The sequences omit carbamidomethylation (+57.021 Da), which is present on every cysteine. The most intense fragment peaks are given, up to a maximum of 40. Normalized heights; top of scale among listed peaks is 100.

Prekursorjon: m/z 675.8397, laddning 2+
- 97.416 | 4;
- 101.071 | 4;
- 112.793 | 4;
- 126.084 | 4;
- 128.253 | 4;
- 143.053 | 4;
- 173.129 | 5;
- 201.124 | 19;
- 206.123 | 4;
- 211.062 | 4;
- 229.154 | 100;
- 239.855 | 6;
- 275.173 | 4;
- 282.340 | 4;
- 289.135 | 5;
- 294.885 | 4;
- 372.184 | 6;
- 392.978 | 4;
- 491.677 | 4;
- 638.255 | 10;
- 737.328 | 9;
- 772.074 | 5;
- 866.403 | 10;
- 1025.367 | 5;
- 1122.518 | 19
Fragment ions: 229.15 = y2, 866.40 = y7, 201.12 = b2, 1122.52 = b10, 173.13 = a2, 289.14 = int(CK), 101.07 = imm. Q
Peptide: ISGQVYCKGEPL
ID confidence: probable
PTMs: only the fixed ones; Formula: C59H95N15O19S; Theoretical neutral mass: 1349.6649 Da; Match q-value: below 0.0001; Source protein: Uncharacterized protein (NVIE_003190, A0A060HGP6); Organism: Nitrososphaera viennensis; Residues the ladder does not order: I1-S2, G3-V5, Y6-E10, P11-L12

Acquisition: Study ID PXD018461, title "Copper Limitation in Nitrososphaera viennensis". Source species: Nitrososphaera viennensis EN76. Conditions of this sample: strain: EN76; material: cells; treatment: copper limitation (TETA chelator); time: 13 days; extract: TRIzol protein extract. Digested with trypsin. Instrument = Q Exactive Plus. Fragments with a clear isotope pattern were recalculated as singly charged ions.